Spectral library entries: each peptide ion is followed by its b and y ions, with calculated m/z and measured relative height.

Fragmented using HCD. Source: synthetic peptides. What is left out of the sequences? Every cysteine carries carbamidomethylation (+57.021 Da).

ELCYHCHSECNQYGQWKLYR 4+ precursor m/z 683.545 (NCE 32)
[175.119,347] [y1]
[243.134,184] [b2]
[290.184,58] [y4(2+)]
[338.182,351] [y2]
[383.224,210] [y5(2+)]
[451.266,999] [y3]
[475.764,172] [y7(2+)]
[557.296,255] [y8(2+)]
[579.361,846] [y4]
[621.325,67] [y9(2+)]
[623.621,74] [y14(3+)]
[676.965,145] [y15(3+)]
[678.346,215] [y10(2+)]
[688.744,324] [b10(2+)]
[722.651,530] [y16(3+)]
[745.766,313] [b11(2+)]
[758.362,261] [y11(2+)]
[765.441,849] [y5]
[777.006,330] [y17(3+)]
[809.795,140] [b12(2+)]
[822.883,169] [y12(2+)]
[830.349,542] [y18(3+)]
[866.399,330] [y13(2+)]
[893.499,264] [y6]
[919.838,131] [b14(2+)]
[934.928,112] [y14(2+)]
[950.521,881] [y7]
[1014.944,168] [y15(2+)]
[1113.584,434] [y8]
[1241.643,103] [y9]

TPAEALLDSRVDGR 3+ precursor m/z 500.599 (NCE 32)
[175.119,75] [y1]
[199.108,118] [b2]
[232.140,456] [y2]
[270.145,68] [b3]
[345.188,881] [y6(2+)]
[347.167,18] [y3]
[399.187,45] [b4]
[402.702,38] [y7(2+)]
[446.236,28] [y4]
[459.244,83] [y8(2+)]
[470.225,26] [b5]
[515.786,142] [y9(2+)]
[527.780,4] [b10(2+)]
[551.304,405] [y10(2+)]
[577.314,4] [b11(2+)]
[583.309,17] [b6]
[615.826,545] [y11(2+)]
[634.828,8] [b12(2+)]
[651.344,999] [y12(2+)]
[689.369,22] [y6]
[699.870,171] [y13(2+)]
[804.396,8] [y7]
[811.420,14] [b8]
[917.480,8] [y8]

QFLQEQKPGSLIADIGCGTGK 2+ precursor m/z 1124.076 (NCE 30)
[147.113,34] [y1]
[204.134,86] [y2]
[276.134,141] [b2]
[305.182,44] [y3]
[362.203,89] [y4]
[389.218,181] [b3]
[496.247,44] [y10(2+)]
[517.277,70] [b4]
[522.234,85] [y5]
[579.255,408] [y6]
[646.320,87] [b5]
[692.340,442] [y7]
[774.378,91] [b6]
[807.367,137] [y8]
[878.404,245] [y9]
[902.473,94] [b7]
[929.970,123] [y18(2+)]
[986.512,82] [y19(2+)]
[991.488,94] [y10]
[1060.046,75] [y20(2+)]
[1104.572,44] [y11]
[1191.604,49] [y12]
[1248.625,55] [y13]
[1345.678,999] [y14]
[1473.773,187] [y15]
[1555.812,67] [b14]
[1730.874,56] [y17]

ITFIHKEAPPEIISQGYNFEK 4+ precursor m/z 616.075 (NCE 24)
[147.113,26] [y1]
[215.139,34] [b2]
[269.137,1] [y4(2+)]
[276.155,17] [y2]
[350.669,9] [y5(2+)]
[362.207,6] [b3]
[378.882,3] [b10(3+)]
[379.179,11] [y6(2+)]
[421.896,19] [b11(3+)]
[423.224,22] [y3]
[443.209,41] [y7(2+)]
[459.591,20] [b12(3+)]
[470.766,9] [b8(2+)]
[475.292,7] [b4]
[486.725,116] [y8(2+)]
[497.285,23] [b13(3+)]
[519.293,14] [b9(2+)]
[526.296,61] [b14(3+)]
[537.267,54] [y4]
[543.267,37] [y9(2+)]
[567.819,8] [b10(2+)]
[568.982,6] [b15(3+)]
[587.989,22] [b16(3+)]
[599.809,5] [y10(2+)]
[632.340,401] [b11(2+)]
[688.882,999] [b12(2+)]
[700.330,72] [y5]
[700.697,2] [y18(3+)]
[712.856,2] [y12(2+)]
[729.381,8] [b19(3+)]
[745.424,202] [b13(2+)]
[749.720,6] [y19(3+)]
[757.352,348] [y6]
[761.383,11] [y13(2+)]
[772.395,3] [b20(3+)]
[783.402,9] [y20(3+)]
[788.940,63] [b14(2+)]
[852.970,11] [b15(2+)]
[881.480,30] [b16(2+)]
[885.410,92] [y7]
[940.525,21] [b8]
[963.012,4] [b17(2+)]
[972.442,247] [y8]
[1020.033,6] [b18(2+)]
[1050.542,3] [y18(2+)]
[1085.526,23] [y9]
[1263.673,7] [b11]
[1376.757,4] [b12]

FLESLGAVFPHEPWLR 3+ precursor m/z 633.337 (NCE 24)
[175.119,24] [y1]
[261.160,465] [b2]
[288.203,3] [y2]
[390.202,107] [b3]
[419.222,47] [y6(2+)]
[467.748,155] [y7(2+)]
[474.282,2] [y3]
[477.234,60] [b4]
[541.283,128] [y8(2+)]
[571.335,103] [y4]
[590.318,35] [b5]
[590.817,73] [y9(2+)]
[626.335,82] [y10(2+)]
[647.340,6] [b6]
[654.846,703] [y11(2+)]
[664.338,3] [b12(2+)]
[700.378,33] [y5]
[711.388,175] [y12(2+)]
[718.377,8] [b7]
[754.904,468] [y13(2+)]
[817.445,11] [b8]
[819.425,999] [y14(2+)]
[837.437,30] [y6]
[875.967,100] [y15(2+)]
[934.489,220] [y7]
[1081.558,90] [y8]
[1180.626,23] [y9]
[1251.663,4] [y10]
[1308.685,11] [y11]

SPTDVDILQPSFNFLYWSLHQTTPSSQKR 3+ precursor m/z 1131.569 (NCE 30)
[175.119,204] [y1]
[185.092,82] [b2]
[286.140,56] [b3]
[401.167,434] [b4]
[500.235,313] [b5]
[518.305,39] [y4]
[585.305,46] [y10(2+)]
[615.262,595] [b6]
[702.389,292] [y6]
[728.346,382] [b7]
[778.402,69] [y13(2+)]
[803.437,75] [y7]
[841.430,241] [b8]
[904.485,147] [y8]
[969.489,244] [b9]
[1032.543,203] [y9]
[1120.566,86] [y18(2+)]
[1169.602,197] [y10]
[1212.608,999] [y20(2+)]
[1276.638,160] [y21(2+)]
[1282.686,64] [y11]
[1333.180,211] [y22(2+)]
[1369.718,127] [y12]
[1389.722,51] [y23(2+)]
[1447.235,107] [y24(2+)]
[1496.769,60] [y25(2+)]
[1555.798,100] [y13]
[1718.861,71] [y14]

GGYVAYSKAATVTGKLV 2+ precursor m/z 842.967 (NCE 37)
[115.050,7] [b2]
[118.086,4] [y1]
[231.170,88] [y2]
[278.114,999] [b3]
[359.265,82] [y3]
[377.182,263] [b4]
[416.287,59] [y4]
[448.219,220] [b5]
[449.227,23] [b9(2+)]
[517.334,59] [y5]
[611.282,63] [b6]
[616.403,20] [y6]
[698.314,27] [b7]
[717.451,22] [y7]
[784.428,22] [b16(2+)]
[788.488,18] [y8]
[859.525,26] [y9]
[897.446,81] [b9]
[968.484,60] [b10]
[987.620,28] [y10]
[1069.531,34] [b11]
[1074.652,46] [y11]
[1168.600,19] [b12]
[1237.715,28] [y12]
[1269.647,12] [b13]
[1308.752,45] [y13]
[1326.669,9] [b14]

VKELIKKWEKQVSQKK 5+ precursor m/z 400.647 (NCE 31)
[147.113,665] [y1]
[197.127,141] [y5(3+)]
[228.171,193] [b2]
[245.653,112] [y4(2+)]
[275.208,428] [y2]
[295.187,86] [y5(2+)]
[357.213,236] [b3]
[359.216,94] [y6(2+)]
[387.552,25] [y9(3+)]
[403.266,201] [y3]
[423.264,210] [y7(2+)]
[428.268,122] [b10(3+)]
[430.251,188] [y10(3+)]
[470.297,213] [b4]
[470.954,125] [b11(3+)]
[472.949,344] [y11(3+)]
[487.785,127] [y8(2+)]
[490.298,999] [y4]
[510.644,138] [y12(3+)]
[548.338,230] [y13(3+)]
[577.850,49] [b9(2+)]
[580.825,492] [y9(2+)]
[589.367,482] [y5]
[591.352,417] [y14(3+)]
[644.872,387] [y10(2+)]
[705.927,46] [b11(2+)]
[708.920,146] [y11(2+)]
[717.425,150] [y6]
[765.462,45] [y12(2+)]
[845.520,59] [y7]
[974.563,32] [y8]
[1154.693,23] [b9]
[1160.642,28] [y9]

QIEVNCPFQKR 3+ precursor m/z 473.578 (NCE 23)
[175.119,62] [y1]
[242.150,64] [b2]
[338.200,138] [y5(2+)]
[418.216,167] [y6(2+)]
[475.237,773] [y7(2+)]
[524.771,559] [y8(2+)]
[589.293,999] [y9(2+)]
[645.835,49] [y10(2+)]

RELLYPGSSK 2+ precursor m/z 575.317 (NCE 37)
[147.113,293] [y1]
[234.145,356] [y2]
[286.151,56] [b2]
[321.177,172] [y3]
[338.195,8] [b5(2+)]
[378.198,105] [y4]
[386.721,7] [b6(2+)]
[399.235,89] [b3]
[415.232,6] [b7(2+)]
[475.251,505] [y5]
[512.319,468] [b4]
[638.314,75] [y6]
[675.382,999] [b5]
[751.398,10] [y7]
[772.435,24] [b6]
[829.457,252] [b7]
[864.483,17] [y8]
[916.489,157] [b8]
[993.525,9] [y9]
[1003.521,76] [b9]

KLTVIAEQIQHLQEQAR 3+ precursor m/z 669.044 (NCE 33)
[175.119,999] [y1]
[242.186,227] [b2]
[246.156,59] [y2]
[343.234,50] [b3]
[374.215,151] [y3]
[441.233,130] [y7(2+)]
[442.302,51] [b4]
[555.386,52] [b5]
[561.804,50] [y9(2+)]
[625.834,54] [y10(2+)]
[725.873,297] [y12(2+)]
[744.400,369] [y6]
[755.466,60] [b7]
[782.416,325] [y13(2+)]
[831.950,131] [y14(2+)]
[881.459,337] [y7]
[882.474,550] [y15(2+)]
[1009.517,256] [y8]
[1122.601,129] [y9]
[1250.660,43] [y10]
[1379.703,32] [y11]

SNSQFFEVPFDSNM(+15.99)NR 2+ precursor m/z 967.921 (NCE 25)
[175.119,6] [y1]
[202.082,25] [b2]
[289.114,16] [b3]
[289.162,4] [y2]
[417.173,42] [b4]
[436.197,5] [y3]
[550.240,14] [y4]
[564.241,80] [b5]
[637.272,50] [y5]
[711.310,31] [b6]
[752.299,32] [y6]
[840.352,68] [b7]
[867.383,14] [y14(2+)]
[899.368,20] [y7]
[939.421,180] [b8]
[996.420,999] [y8]
[1095.489,159] [y9]
[1224.531,112] [y10]
[1371.600,100] [y11]
[1518.668,37] [y12]